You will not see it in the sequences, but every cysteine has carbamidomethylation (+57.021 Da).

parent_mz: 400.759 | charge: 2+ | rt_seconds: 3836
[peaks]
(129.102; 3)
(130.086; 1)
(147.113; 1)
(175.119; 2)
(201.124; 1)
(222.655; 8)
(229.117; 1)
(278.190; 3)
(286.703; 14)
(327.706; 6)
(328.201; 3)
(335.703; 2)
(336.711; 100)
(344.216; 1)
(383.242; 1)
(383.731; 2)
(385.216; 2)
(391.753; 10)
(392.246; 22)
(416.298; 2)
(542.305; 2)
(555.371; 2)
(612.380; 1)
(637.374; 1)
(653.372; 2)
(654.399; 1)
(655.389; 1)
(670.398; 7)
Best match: KGAAGLRK - 0.85
Molecular formula: C34H65N13O9; Intensity explained: 76%; Backbone bonds with an ion: 4 of 7; From protein: RING finger protein 113B (RNF113B, Q8IZP6); Taxon: Homo sapiens
Ion assignments: 129.102 y1-H2O; 130.086 y1-NH3; 147.113 y1; 327.706 b7 2+; 328.201 b4; 336.711 y7 2+; 385.216 b5; 391.753 p-H2O 2+; 392.246 p-NH3 2+; 416.298 y3; 637.374 b7-NH3; 654.399 b7; 655.389 y7-NH3

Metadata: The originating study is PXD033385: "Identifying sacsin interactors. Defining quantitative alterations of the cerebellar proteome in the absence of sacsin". The study covers Homo sapiens and Mus musculus. Protease for the digest: trypsin. Dissociation method: HCD.